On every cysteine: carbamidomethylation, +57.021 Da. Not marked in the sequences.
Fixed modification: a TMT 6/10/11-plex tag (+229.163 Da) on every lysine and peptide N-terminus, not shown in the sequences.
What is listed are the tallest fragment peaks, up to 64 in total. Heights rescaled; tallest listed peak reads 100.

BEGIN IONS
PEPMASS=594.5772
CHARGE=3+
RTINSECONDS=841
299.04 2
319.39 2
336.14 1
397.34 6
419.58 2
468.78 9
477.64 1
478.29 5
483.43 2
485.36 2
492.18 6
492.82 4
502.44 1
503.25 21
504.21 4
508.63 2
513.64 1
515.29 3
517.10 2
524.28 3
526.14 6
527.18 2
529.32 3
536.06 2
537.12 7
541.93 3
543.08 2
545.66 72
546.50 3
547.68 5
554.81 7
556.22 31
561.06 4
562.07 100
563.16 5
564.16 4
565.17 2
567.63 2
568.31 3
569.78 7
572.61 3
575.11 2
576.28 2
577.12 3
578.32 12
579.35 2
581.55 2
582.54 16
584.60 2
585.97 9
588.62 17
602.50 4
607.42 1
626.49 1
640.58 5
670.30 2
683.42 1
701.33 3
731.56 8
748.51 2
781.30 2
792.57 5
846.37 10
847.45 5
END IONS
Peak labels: 503.25 y5; 670.30 y6; 468.78 y8++; 846.37 b6; 701.33 y7-H3PO4; 582.54 y10-NH3++; 562.07 parent-H3PO4+++; 588.62 parent-H2O+++; 504.21 y5 iso1; 847.45 b6 iso1
Match: GEGEEDHES(+79.97)PSSGR
Probability correct: 0.95
Mods: phosphorylation on S9
Elemental formula: C64[13C]4H106N20[15N]O33P
Precursor error: -0.4 ppm
Share of listed intensity explained: 40%
Backbone bonds with an ion: 3 of 13
Protein match: E3 ubiquitin-protein ligase RNF146 (Rnf146, Q9CZW6)
Observed mass: 1780.710 Da

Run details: Species: Mus musculus. Experimental condition: material: striatum; treatment: L-DOPA; extract: phosphopeptide enrichment (Fe-NTA). The protein sample was treated with trypsin for digestion. Instrument: Orbitrap Fusion (fragmentation by CID). Fragment m/z values are accurate only to about 0.5.